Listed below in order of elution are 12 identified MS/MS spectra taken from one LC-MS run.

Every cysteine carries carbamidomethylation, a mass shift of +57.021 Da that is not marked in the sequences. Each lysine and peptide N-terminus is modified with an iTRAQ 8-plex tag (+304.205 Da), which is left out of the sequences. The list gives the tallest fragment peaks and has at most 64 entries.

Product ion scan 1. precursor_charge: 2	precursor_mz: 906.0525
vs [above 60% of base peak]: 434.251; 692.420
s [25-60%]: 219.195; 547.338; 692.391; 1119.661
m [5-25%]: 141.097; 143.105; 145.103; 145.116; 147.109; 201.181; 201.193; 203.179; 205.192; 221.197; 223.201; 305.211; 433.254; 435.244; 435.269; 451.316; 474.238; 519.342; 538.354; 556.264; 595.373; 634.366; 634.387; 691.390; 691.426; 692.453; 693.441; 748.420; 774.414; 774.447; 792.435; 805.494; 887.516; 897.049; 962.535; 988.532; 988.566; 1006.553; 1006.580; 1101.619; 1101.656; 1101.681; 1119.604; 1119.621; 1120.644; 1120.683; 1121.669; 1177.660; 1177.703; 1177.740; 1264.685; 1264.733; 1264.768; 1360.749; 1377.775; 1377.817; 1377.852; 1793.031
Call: EISGTITLPGSK
Probability: 0.99
Alternatives: none
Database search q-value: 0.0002
Annotated peaks: 305.211 is intact tag | 434.251 is b1 | 451.316 is y1 | 519.342 is a2 | 538.354 is y2 | 547.338 is b2 | 595.373 is y3 | 634.366 is b3 | 691.390 is b4 | 692.420 is y4 | 792.435 is b5 | 805.494 is y5 | 887.516 is b6-H2O | 988.566 is b7-H2O | 1006.580 is b7 | 1119.661 is b8 | 1120.683 is y8 | 1177.703 is y9 | 1264.733 is y10 | 1360.749 is b11 | 1377.817 is y11

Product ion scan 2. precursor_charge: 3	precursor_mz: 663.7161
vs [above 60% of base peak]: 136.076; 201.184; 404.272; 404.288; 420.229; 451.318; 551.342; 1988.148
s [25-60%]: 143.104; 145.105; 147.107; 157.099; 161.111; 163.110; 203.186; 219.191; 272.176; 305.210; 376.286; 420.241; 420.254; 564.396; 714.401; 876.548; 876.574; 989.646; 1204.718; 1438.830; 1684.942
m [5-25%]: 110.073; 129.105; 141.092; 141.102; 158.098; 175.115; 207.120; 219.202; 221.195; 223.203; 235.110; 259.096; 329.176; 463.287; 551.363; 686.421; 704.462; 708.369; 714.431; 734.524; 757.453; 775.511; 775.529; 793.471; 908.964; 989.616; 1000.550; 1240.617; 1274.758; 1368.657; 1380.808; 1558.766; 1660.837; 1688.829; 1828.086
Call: VFYASQLTAKPR
Probability: 0.99
Alternatives: none
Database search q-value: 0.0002
Annotated peaks: 136.076 is immonium Y | 272.176 is y2 | 305.210 is intact tag | 376.286 is a1 | 404.288 is b1 | 551.342 is b2 | 686.421 is a3 | 704.462 is y3 | 714.401 is b3 | 775.511 is y4 | 876.548 is y5 | 989.646 is y6 | 1000.550 is b6 | 1204.718 is y8 | 1438.830 is y10

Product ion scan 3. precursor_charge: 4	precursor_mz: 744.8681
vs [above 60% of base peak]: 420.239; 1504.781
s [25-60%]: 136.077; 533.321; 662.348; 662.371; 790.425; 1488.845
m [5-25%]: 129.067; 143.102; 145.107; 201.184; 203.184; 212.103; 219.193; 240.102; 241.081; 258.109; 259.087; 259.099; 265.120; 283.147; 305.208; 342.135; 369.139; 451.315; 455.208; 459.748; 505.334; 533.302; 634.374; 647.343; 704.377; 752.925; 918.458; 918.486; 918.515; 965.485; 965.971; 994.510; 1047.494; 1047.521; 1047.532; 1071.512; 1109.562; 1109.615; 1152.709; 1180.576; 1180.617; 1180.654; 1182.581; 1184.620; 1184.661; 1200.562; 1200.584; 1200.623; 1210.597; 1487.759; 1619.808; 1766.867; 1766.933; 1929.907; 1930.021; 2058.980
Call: DLEQQEYFDPNLADEEREK
Probability: 0.99
Alternatives: none
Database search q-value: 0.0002
Annotated peaks: 136.077 is immonium Y | 212.103 is int(PN) | 258.109 is int(EQ) | 420.239 is b1 | 451.315 is y1 | 505.334 is a2 | 533.321 is b2 | 634.374 is a3 | 647.343 is y8^2 | 662.371 is b3 | 704.377 is y9^2 | 790.425 is b4 | 918.486 is b5 | 965.485 is y13^2 | 1047.521 is b6 | 1109.562 is y6 | 1180.617 is y7 | 1210.597 is b7 | 1487.759 is y10-NH3 | 1504.781 is y10 | 1619.808 is y11 | 1766.867 is y12 | 2058.980 is y14

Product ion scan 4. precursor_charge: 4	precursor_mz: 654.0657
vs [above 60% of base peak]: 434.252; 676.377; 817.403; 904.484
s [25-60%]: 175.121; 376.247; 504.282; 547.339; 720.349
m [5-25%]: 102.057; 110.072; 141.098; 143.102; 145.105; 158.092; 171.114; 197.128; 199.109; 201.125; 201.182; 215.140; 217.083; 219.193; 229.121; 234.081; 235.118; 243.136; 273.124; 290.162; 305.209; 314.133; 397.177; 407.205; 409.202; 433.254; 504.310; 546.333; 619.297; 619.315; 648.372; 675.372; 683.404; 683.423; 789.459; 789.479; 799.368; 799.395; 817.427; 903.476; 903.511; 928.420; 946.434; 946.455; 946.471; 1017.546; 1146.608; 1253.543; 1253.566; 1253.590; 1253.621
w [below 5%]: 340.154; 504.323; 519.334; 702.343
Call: AQFDSTVGIHPSSAEEFVTMR
Probability: 0.90
Alternatives: none
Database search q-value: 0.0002
Annotated peaks: 102.057 is immonium E | 110.072 is immonium H | 158.092 is y1-NH3 | 175.121 is y1 | 376.247 is b1 | 407.205 is y3 | 504.310 is b2 | 1253.590 is y11
Probably co-isolated: EIEIDIEPTDTIDR (3+), giving 504.282 is y4 | 547.339 is b2 | 720.349 is y6 | 817.403 is y7 | 946.455 is y8

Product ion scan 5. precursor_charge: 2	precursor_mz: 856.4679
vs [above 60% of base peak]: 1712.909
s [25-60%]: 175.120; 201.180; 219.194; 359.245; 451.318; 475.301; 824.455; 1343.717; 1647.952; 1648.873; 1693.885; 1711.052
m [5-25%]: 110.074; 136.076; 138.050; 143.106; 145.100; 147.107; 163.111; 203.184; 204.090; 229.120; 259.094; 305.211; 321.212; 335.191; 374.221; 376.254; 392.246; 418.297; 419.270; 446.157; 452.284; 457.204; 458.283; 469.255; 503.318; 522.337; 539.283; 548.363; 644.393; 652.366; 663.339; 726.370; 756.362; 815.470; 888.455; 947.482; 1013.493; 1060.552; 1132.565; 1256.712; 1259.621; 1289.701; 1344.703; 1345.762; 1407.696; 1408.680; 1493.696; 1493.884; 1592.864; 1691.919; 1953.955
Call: SM(+15.99)LLSESGIDLAR
Probability: 0.90
Alternatives: none
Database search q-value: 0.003
Annotated peaks: 175.120 is y1 | 305.211 is intact tag | 359.245 is y3 | 392.246 is b1 | 539.283 is b2 | 652.366 is b3 | 947.482 is y9 | 1060.552 is y10 | 1289.701 is b10-CH4SO

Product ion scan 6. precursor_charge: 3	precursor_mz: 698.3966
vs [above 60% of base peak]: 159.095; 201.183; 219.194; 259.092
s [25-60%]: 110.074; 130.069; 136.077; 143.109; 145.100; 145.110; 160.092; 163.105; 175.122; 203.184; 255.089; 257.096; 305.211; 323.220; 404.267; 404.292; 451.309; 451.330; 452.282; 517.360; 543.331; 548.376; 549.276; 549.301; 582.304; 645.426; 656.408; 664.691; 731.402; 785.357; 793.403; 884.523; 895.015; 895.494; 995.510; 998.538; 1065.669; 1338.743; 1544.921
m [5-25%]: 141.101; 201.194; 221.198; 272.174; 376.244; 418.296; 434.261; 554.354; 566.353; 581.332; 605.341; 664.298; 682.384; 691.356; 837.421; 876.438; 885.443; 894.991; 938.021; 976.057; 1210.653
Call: EDLKDEVLASIPR
Probability: 0.90
Alternatives: none
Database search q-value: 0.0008
Annotated peaks: 175.122 is y1 | 272.174 is y2 | 434.261 is b1 | 543.331 is y5 | 549.276 is b2 | 605.341 is b5^2 | 656.408 is y6 | 884.523 is y8 | 1338.743 is b6 | 1544.921 is y11

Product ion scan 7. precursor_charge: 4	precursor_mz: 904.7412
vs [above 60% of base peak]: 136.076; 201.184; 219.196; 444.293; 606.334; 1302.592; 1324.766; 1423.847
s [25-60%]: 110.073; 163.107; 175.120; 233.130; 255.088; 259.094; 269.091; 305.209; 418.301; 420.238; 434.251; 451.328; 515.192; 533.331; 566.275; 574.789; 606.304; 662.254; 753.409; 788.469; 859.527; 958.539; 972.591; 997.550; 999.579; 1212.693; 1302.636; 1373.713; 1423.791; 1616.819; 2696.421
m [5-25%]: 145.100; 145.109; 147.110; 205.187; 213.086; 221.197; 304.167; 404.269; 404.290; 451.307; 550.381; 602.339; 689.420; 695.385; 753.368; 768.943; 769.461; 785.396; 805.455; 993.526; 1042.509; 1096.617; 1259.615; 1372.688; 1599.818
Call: DKFPDLVIYTDVALDPYSSDGHDGIVR
Probability: 0.90
Alternatives: none
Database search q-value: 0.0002
Annotated peaks: 110.073 is immonium H | 136.076 is immonium Y | 175.120 is y1 | 420.238 is b1 | 444.293 is y4 | 753.409 is y7 | 958.539 is b11^2 | 1042.509 is y10 | 1302.592 is y12 | 1324.766 is b6 | 1423.847 is b7

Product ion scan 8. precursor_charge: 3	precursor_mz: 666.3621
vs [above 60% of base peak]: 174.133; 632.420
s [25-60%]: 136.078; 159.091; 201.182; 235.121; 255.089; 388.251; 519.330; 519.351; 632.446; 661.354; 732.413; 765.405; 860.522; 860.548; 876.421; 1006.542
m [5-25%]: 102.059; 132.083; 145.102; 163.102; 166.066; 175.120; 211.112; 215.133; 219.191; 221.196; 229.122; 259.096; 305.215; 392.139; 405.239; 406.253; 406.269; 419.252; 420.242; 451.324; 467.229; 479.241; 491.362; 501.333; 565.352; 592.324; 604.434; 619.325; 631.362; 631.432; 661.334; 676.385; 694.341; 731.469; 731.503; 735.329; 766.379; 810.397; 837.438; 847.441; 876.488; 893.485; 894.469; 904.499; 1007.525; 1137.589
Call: TLIVEMLQAARPHVD
Probability: 0.99
Alternatives: none
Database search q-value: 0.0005
Annotated peaks: 305.215 is intact tag | 406.269 is b1 | 467.229 is y4 | 491.362 is a2 | 501.333 is b2-H2O | 519.351 is b2 | 604.434 is a3 | 632.420 is b3 | 731.503 is b4 | 765.405 is y7 | 860.548 is b5 | 876.421 is y8-NH3 | 1006.542 is y9 | 1137.589 is y10

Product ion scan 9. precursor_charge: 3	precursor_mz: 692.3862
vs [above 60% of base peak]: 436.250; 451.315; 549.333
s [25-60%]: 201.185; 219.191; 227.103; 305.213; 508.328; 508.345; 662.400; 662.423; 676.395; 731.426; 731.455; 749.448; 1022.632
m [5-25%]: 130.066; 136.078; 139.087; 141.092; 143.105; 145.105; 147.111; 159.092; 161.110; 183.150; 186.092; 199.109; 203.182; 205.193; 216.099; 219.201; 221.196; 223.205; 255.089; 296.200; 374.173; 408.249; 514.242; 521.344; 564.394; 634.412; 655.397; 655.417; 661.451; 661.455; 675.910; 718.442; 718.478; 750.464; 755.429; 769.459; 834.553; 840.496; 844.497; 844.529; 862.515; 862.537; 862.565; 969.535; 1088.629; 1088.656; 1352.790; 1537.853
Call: MLLSIPEFANFGK
Probability: 0.99
Alternatives: none
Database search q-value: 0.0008
Annotated peaks: 305.213 is intact tag | 374.173 is int(PEF) | 436.250 is b1 | 451.315 is y1 | 508.345 is y2 | 521.344 is a2 | 549.333 is b2 | 655.417 is y3 | 662.423 is b3 | 731.455 is b4-H2O | 749.448 is b4 | 755.429 is y11-NH3^2 | 769.459 is y4 | 840.496 is y5 | 844.529 is b5-H2O | 862.537 is b5 | 1088.629 is b7

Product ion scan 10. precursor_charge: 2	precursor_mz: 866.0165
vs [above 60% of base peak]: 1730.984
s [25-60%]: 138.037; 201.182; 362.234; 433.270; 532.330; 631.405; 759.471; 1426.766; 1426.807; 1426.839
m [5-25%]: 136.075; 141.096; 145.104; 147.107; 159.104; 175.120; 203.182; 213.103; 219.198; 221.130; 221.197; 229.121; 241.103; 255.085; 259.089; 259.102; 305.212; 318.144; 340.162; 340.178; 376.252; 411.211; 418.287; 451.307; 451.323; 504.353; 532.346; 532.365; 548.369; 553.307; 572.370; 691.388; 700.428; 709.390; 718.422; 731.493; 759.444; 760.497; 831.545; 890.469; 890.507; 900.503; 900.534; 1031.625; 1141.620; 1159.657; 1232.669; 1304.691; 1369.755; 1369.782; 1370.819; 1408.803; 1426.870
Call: GPIQAELVSMILR
Probability: 0.99
Alternatives: none
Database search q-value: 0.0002
Annotated peaks: 175.120 is y1 | 305.212 is intact tag | 362.234 is b1 | 532.330 is y4 | 572.370 is b3 | 700.428 is b4 | 718.422 is y6 | 900.503 is b6 | 1141.620 is y10-H2O | 1159.657 is y10 | 1369.782 is y12 | 1426.807 is b11-NH3

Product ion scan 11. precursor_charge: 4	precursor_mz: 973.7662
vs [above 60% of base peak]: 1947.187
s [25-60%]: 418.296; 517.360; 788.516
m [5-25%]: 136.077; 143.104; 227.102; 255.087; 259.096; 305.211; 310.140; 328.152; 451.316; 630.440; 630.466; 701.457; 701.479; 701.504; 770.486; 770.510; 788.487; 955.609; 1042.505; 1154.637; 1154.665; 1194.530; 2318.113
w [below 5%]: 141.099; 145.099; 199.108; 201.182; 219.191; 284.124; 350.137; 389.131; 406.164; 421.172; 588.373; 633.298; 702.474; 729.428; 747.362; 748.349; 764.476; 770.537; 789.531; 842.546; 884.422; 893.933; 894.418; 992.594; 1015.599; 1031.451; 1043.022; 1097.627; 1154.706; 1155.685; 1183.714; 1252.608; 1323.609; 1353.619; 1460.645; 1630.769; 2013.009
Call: LVLASPETASDADYAAILGVIGHEYFHNWTGNR
Probability: 0.99
Alternatives: none
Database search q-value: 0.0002
Annotated peaks: 136.077 is immonium Y | 305.211 is intact tag | 310.140 is int(PET-H2O) | 328.152 is int(PET) | 350.137 is int(ADY) | 389.131 is int(SDAD) | 418.296 is b1 | 421.172 is int(ADYA) | 517.360 is b2 | 630.440 is b3 | 633.298 is y5 | 701.479 is b4 | 747.362 is y6 | 770.510 is b5-H2O | 788.516 is b5 | 884.422 is y7 | 893.933 is y15^2 | 1194.530 is y9 | 1252.608 is y22^2 | 1323.609 is y10 | 1353.619 is y24^2 | 1460.645 is y11 | 1630.769 is y13 | 2013.009 is y17 | 2318.113 is y20

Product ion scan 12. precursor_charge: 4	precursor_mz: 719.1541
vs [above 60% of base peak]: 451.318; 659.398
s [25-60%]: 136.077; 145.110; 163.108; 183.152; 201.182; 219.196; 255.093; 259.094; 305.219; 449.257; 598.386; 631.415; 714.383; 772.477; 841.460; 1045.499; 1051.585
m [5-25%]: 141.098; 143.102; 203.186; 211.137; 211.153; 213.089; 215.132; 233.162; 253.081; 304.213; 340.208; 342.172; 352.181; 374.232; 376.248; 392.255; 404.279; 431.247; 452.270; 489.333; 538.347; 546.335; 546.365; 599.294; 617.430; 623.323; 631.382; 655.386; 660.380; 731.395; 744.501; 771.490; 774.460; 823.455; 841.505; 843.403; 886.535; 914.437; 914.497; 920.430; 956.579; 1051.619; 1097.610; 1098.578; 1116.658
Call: SGPLLNETFLGLLYPIENFK
Probability: 0.90
Alternatives: none
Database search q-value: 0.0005
Annotated peaks: 136.077 is immonium Y | 451.318 is y1 | 598.386 is y2 | 655.386 is y8-H2O^2 | 659.398 is b4 | 772.477 is b5 | 823.455 is y4-H2O | 841.460 is y4 | 886.535 is b6 | 1051.585 is y15^2 | 1051.619 is y6

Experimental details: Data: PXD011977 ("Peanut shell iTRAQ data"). The biological source of the sample is Arachis hypogaea. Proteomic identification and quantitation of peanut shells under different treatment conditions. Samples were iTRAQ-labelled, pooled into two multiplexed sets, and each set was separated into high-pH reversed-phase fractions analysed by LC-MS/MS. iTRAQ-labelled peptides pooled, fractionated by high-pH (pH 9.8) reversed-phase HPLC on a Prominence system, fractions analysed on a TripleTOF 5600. The sample: run type: fraction series; material: shell; extract: high-pH reversed-phase peptide fraction; itraq channels: mixed treatment conditions. The proteins underwent trypsin digestion. Mass spectrometer: TripleTOF 5600.